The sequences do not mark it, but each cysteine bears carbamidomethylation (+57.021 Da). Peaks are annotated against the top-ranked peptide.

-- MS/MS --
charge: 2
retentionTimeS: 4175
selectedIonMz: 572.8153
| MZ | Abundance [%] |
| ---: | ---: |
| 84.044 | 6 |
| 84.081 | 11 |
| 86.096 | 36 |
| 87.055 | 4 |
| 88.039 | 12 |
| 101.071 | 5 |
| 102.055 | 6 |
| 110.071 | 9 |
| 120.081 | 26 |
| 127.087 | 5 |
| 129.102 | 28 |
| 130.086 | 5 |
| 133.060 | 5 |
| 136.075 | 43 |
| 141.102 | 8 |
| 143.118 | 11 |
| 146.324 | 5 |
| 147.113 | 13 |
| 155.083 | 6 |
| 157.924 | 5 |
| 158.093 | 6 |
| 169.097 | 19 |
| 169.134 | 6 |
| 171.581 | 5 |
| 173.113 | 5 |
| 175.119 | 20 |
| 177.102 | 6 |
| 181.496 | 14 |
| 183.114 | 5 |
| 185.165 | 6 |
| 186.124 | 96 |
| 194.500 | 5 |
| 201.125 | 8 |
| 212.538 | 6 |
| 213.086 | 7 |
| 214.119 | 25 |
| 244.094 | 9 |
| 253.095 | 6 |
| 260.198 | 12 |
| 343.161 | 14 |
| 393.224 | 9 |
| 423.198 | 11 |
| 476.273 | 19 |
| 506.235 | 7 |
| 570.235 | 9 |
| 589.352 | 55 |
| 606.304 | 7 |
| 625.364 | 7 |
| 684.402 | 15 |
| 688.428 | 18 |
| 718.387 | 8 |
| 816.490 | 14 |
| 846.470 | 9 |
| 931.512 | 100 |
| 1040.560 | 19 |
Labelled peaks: 147.113: y1 +K; 260.198: y2 +L; 476.273: y4 +SE; 589.352: y5 +L; 688.428: y6 +V; 816.490: y7 +Q; 931.512: y8 +D; 214.119: b2 +NV; 129.102: y1-18; 130.086: y1-17; 87.055: a1; 186.124: a2; 183.114: internal LS-18; 201.125: internal LS; 244.094: internal DQ; 343.161: internal VDQ; 84.044: imm. E-18; 84.081: imm. K-17; 86.096: imm. L/I; 88.039: imm. D; 101.071: imm. Q; 102.055: imm. E
Best match: NVDQVLSELK
P(correct): 0.99
Modified residues: none; Formula: C49H85N13O18; Bonds covered: 7 of 9; Residues whose order the peaks leave open: N1-V2, S7-E8
Probably mixed in: DHGLM[Oxidation]YDDLYSDKEPVFAR/4 at m/z 572.51, with 175.119: y1; 253.095: b2; 393.224: y3; 423.198: b4; 570.235: b5; 718.387: y6

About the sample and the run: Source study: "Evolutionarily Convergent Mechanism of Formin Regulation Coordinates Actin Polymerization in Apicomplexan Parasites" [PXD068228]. Organism(s): Toxoplasma gondii ME49. Recorded for this sample: strain: ME49; extract: in-gel tryptic digest. Proteolytic enzyme: trypsin. Tandem mass spectra were obtained on Orbitrap Eclipse.